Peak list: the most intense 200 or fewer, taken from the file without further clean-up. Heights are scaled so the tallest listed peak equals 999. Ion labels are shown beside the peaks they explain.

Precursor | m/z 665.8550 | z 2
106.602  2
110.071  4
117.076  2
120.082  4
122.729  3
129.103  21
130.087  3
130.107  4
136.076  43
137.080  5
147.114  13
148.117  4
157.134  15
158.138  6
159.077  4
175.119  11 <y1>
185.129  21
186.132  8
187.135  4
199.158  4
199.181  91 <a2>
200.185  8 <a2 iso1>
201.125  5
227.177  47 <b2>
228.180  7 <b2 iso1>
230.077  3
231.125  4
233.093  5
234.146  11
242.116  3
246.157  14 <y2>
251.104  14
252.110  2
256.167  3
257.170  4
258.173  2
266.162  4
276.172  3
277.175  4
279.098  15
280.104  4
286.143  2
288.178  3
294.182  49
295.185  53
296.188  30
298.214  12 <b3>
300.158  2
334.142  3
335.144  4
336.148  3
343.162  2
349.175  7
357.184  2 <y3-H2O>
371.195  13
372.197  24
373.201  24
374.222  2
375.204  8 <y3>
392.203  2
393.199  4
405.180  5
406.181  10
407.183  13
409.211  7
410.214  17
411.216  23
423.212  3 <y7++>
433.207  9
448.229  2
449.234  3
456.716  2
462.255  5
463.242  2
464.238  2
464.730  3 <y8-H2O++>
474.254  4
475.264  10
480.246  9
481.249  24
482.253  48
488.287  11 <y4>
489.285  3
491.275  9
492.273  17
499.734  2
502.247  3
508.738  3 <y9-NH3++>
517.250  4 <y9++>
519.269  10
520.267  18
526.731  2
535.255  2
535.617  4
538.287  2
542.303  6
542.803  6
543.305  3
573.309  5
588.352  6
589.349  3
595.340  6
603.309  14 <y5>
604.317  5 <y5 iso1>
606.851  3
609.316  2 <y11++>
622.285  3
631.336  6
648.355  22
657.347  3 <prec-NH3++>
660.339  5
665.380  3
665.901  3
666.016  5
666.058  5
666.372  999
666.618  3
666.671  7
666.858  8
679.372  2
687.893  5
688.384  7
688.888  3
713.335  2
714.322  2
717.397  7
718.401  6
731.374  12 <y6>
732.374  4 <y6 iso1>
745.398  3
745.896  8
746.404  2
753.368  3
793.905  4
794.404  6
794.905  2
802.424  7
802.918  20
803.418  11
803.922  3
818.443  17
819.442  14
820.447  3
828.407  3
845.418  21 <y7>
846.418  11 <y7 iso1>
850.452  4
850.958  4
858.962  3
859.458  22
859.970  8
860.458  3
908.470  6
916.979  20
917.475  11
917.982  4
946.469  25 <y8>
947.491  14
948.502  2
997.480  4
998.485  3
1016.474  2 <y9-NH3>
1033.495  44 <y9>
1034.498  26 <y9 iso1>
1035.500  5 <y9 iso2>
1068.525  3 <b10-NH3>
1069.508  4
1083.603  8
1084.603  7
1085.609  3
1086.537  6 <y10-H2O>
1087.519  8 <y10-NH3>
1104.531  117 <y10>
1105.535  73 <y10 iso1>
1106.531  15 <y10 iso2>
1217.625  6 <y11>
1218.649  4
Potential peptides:
  IIASTNQDLEAR, 99%
PTMs: none | Precursor error: +5.0 ppm | Share of listed intensity explained: 23% | Source protein: Sigma-54 dependent transcriptional regulator/response regulator (DVU_0946, Q72DI3) | Residues: 283-294 | Taxon: Nitratidesulfovibrio vulgaris | Neutral mass: 1329.695 Da

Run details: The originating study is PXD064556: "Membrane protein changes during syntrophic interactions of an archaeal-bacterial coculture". Species in the dataset: Nitratidesulfovibrio vulgaris str. Hildenborough and Methanococcus maripaludis S2. Recorded for this sample: material: whole cells; medium: CCMA medium, anaerobic, 37 °C; time: stationary phase. Protein digestion was performed with trypsin. The instrument was Orbitrap Exploris 480, and the fragmentation method was HCD.